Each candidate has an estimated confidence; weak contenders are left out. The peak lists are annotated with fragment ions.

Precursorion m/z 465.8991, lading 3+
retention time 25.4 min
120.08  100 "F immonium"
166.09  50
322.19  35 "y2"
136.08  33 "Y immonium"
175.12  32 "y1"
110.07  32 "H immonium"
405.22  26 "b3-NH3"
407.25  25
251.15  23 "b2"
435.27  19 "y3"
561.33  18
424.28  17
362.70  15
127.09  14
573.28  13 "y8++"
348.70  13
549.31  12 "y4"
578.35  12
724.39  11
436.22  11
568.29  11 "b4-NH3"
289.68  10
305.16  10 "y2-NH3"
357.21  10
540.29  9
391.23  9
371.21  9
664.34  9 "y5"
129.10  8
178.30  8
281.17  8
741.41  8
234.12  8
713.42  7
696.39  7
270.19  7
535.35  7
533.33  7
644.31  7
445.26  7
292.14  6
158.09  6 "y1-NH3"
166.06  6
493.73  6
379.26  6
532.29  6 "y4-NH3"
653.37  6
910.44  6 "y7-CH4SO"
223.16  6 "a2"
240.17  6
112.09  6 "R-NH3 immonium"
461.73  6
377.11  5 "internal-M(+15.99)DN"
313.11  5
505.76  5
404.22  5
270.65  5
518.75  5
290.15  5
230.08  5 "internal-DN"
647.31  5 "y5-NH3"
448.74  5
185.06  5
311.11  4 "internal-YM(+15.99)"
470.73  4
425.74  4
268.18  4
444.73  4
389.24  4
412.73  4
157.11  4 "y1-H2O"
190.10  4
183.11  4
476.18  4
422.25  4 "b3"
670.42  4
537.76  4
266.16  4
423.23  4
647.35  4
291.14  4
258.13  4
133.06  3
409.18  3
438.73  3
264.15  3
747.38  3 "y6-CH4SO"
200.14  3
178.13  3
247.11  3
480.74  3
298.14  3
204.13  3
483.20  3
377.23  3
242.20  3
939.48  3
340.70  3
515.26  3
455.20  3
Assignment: LHK(+43.01)YM(+15.99)DNIFR
Est. probability: 90%
Chemical formula: C62H94N18O17S; Stretches of unproven order: L1-H2, Y4-M5

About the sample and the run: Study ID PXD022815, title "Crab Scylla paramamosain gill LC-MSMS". The sample analysed here came from Scylla paramamosain. Proteolytic enzyme: trypsin. Spectra from Orbitrap Fusion Lumos, fragmentation method HCD.